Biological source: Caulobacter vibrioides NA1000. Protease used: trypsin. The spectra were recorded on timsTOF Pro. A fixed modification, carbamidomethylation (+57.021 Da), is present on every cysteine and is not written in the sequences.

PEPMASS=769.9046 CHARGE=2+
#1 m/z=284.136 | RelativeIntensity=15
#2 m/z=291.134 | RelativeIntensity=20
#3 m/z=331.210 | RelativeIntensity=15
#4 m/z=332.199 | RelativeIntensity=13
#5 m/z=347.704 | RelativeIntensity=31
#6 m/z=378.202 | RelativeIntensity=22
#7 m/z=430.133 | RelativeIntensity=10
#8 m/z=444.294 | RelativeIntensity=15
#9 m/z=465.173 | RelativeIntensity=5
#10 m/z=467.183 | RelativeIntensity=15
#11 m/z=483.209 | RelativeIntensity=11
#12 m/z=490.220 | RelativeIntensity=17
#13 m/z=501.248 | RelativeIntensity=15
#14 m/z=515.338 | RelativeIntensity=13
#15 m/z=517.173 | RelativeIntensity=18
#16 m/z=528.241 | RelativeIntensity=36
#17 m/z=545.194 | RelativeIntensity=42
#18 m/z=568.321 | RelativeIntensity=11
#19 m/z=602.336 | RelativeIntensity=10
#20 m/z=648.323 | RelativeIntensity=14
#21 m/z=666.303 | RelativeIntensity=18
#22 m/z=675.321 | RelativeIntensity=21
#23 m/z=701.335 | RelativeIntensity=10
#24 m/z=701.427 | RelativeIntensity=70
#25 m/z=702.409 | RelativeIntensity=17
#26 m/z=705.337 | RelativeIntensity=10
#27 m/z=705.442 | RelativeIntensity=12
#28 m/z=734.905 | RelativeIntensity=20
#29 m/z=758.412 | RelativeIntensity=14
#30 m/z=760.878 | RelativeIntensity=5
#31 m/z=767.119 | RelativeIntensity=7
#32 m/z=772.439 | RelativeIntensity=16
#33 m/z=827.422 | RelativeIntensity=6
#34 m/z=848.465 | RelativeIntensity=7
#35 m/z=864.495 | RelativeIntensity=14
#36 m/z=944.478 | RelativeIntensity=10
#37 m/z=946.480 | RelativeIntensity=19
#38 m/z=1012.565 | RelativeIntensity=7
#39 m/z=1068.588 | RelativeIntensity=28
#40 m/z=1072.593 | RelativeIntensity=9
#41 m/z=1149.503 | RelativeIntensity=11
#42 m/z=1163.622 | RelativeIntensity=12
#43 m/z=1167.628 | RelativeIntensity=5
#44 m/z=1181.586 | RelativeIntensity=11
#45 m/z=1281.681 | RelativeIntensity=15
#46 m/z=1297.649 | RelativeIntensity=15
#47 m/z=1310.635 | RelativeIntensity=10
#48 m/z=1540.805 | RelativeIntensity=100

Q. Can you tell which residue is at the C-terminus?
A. Arginine, symbol R.

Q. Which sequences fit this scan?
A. LQDNGFYSVALVGR [99%]

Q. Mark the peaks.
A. 701.427: y7, 528.241: b5, 1068.588: y10, 675.321: b6, 331.210: y3, 444.294: y4, 1297.649: y12, 864.495: y8, 515.338: y5